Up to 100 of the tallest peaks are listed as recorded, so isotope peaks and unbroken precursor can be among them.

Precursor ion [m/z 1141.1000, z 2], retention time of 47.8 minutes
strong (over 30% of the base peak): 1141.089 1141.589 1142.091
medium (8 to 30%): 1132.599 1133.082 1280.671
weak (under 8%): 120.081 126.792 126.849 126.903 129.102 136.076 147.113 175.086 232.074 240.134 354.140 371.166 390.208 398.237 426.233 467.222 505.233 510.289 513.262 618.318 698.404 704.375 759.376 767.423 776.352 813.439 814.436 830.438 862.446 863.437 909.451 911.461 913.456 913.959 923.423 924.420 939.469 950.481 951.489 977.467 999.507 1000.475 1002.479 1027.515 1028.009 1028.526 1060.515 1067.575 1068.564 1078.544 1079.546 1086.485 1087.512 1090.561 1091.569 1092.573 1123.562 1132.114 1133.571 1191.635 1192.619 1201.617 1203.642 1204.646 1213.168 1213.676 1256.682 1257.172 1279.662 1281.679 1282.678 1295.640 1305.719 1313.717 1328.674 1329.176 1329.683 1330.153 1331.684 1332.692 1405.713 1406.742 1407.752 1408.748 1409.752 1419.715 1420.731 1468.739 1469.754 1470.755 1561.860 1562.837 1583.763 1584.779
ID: VKLDEIDHQILDMLIDNTR
ID confidence: 99%
Modified residues: none; Monoisotopic mass: 2280.1784 Da; Explained intensity: 62%; Protein match: Transcriptional regulator, AsnC family (Celly_2979, F0RCR4); Protein positions: 4-22; Organism: Cellulophaga lytica; Precursor neutral mass: 2280.185 Da
Peak identities:
390.21,y3+
505.23,y4+
618.32,y5+
698.40,b6+
813.44,b7+
814.44,b7+ M+1
862.45,y7+
913.46,y15++
913.96,y15++ M+1
950.48,b8+
951.49,b8+ M+1
977.47,y8+
1027.52,y17++
1028.01,y17++ M+1
1078.54,b9+
1079.55,b9+ M+1
1090.56,y9+
1091.57,y18++
1132.60,precursor-NH3++
1141.09,precursor++
1141.59,precursor++ M+1
1142.09,precursor++ M+2
1191.64,b10+
1203.64,y10+
1204.65,y10+ M+1
1331.68,y11+
1332.69,y11+ M+1
1419.72,b12+
1468.74,y12+
1469.75,y12+ M+1
1470.76,y12+ M+2
1583.76,y13+
1584.78,y13+ M+1

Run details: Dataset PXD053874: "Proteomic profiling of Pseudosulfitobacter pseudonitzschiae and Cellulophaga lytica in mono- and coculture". The study covers Cellulophaga lytica and Pseudosulfitobacter pseudonitzschiae. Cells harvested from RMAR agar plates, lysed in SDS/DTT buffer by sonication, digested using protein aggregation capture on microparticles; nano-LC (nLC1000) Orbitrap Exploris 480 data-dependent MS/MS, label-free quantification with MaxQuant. Experimental condition: material: cells from agar colonies; medium: RMAR agar (1.2% agar). The enzyme used for digestion was trypsin. For these measurements the instrument was Orbitrap Exploris 480 and fragmentation was done by HCD.